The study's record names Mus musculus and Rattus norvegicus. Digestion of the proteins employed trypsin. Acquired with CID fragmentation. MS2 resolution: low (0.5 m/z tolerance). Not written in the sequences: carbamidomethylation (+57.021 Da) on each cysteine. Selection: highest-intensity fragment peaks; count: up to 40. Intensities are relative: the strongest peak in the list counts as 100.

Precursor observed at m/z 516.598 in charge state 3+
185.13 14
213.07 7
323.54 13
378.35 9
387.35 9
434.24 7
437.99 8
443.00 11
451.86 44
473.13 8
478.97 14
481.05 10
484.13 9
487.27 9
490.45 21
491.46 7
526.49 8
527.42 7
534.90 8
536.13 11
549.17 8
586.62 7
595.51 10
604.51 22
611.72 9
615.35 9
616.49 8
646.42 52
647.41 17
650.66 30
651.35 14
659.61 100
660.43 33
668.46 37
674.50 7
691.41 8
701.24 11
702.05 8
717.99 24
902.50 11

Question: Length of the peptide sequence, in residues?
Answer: The peptide has 14 residues.

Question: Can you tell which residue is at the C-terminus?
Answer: It is lysine (K).

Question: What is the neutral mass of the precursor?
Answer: 1546.772 Da. Working: subtract the proton mass 1.00728 from the m/z, then multiply by 3.

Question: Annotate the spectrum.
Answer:
549.17	y5+
646.42	y6+
536.13	y10++
604.51	y11++
668.46	y12++
717.99	y13++
213.07	b2+
615.35	b5+
387.35	b7++
902.50	b8+
451.86	b8++
701.24	b13++
595.51	y11-H2O++
378.35	b7-H2O++
443.00	b8-H2O++
534.90	b10-H2O++
185.13	a2+
674.50	a6+
647.41	y6+ iso1

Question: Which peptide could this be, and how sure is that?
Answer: LVQHHSAEPSSLDK (confident)

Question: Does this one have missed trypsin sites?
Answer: Zero missed sites.

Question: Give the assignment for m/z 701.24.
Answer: m/z 701.24 is labelled b13++, which refers to the first 13 residues (LVQHHSAEPSSLD), charge 2+.

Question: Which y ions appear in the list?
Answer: y5, y6, y10, y11, y12 and y13.